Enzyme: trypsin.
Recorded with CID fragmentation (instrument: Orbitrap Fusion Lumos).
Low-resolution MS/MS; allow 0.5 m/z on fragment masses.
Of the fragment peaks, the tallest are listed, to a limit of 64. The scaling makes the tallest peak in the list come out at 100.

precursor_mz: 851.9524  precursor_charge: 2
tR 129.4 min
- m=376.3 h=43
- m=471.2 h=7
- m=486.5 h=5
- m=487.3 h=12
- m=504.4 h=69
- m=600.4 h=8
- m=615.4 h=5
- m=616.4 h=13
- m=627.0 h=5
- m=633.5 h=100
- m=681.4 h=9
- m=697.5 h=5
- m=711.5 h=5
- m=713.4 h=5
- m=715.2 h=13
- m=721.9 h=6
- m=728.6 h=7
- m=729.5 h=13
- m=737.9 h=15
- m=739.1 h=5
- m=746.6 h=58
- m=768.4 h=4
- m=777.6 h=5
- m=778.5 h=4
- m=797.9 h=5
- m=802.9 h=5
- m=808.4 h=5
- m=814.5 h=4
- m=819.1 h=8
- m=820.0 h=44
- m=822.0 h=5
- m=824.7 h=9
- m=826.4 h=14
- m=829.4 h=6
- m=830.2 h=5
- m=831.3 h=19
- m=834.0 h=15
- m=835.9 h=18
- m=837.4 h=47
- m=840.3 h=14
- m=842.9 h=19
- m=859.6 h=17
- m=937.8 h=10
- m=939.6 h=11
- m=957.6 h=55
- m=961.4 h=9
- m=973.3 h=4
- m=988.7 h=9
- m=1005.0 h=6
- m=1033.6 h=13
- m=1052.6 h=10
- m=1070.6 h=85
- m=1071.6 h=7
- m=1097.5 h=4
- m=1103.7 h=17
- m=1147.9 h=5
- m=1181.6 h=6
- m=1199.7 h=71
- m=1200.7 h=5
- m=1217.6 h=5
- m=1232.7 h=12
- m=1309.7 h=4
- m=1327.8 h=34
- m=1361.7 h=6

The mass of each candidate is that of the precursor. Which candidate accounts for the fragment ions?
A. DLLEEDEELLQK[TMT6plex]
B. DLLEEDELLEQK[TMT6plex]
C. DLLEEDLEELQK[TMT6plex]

B. Series b and y, matched ions: 16 for A, 19 for B and 16 for C.

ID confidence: high
Labelled peaks:
  376.3 y1
  471.2 b4
  487.3 y2-NH3
  504.4 y2
  600.4 b5
  615.4 y3-H2O
  616.4 y3-NH3
  633.5 y3
  681.4 y9 2+
  697.5 b6-H2O
  728.6 y4-H2O
  737.9 y10 2+
  746.6 y4
  826.4 b7-H2O
  842.9 p-H2O 2+
  859.6 y5
  939.6 b8-H2O
  957.6 b8
  988.7 y6
  1052.6 b9-H2O
  1070.6 b9
  1071.6 b9 iso1
  1103.7 y7
  1181.6 b10-H2O
  1199.7 b10
  1200.7 b10 iso1
  1232.7 y8
  1309.7 b11-H2O
  1327.8 b11
  1361.7 y9